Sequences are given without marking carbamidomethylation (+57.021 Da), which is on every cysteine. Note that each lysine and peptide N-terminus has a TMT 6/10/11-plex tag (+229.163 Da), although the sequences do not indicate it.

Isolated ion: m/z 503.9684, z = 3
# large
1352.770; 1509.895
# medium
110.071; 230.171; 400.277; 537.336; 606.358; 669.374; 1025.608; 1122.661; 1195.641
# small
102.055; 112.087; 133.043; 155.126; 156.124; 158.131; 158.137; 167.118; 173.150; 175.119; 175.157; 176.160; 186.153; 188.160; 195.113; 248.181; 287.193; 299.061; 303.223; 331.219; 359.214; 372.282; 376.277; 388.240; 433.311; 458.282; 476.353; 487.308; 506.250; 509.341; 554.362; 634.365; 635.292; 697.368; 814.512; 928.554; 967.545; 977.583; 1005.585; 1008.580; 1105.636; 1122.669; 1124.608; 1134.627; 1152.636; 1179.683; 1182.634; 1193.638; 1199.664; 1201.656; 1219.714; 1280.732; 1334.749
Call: TGMKEEK
Conf.: fairly high, 90%
Could also be: n/a
PTMs: only the fixed ones; Calculated mass: 1508.8841 Da; Error: -0.5 ppm; Intensity explained: 32%; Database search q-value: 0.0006; Taxon: Homo sapiens; Order taken from the database: M3-K4
Ion assignments:
- precursor, 1509.895
- tag ion, 230.171
- y5, 1122.661
- y1, 376.277
- y6, 1179.683
- y2-H2O, 487.308
- y5-NH3, 1105.636
- a5, 977.583
- y3, 634.365
- b2, 388.240
- b1, 331.219
- imm E, 102.055
- b6, 1134.627
- b5, 1005.585
- a1, 303.223

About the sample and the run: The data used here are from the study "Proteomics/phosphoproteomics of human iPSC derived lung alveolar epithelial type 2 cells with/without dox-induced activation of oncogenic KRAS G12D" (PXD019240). The sample derives from Homo sapiens. The sample: strain: iPSC line with NKX2-1 GFP and SFTPC tdTomato reporters; material: iPSC-derived alveolar epithelial type 2 cells; genotype: doxycycline-inducible KRAS G12D in AAVS1; extract: whole proteome; tmt mix: doxycycline vs vehicle. Digestion of the proteins employed trypsin. Analysis was carried out on Q Exactive HF-X. Fragments with a clear isotope pattern were recalculated as singly charged ions.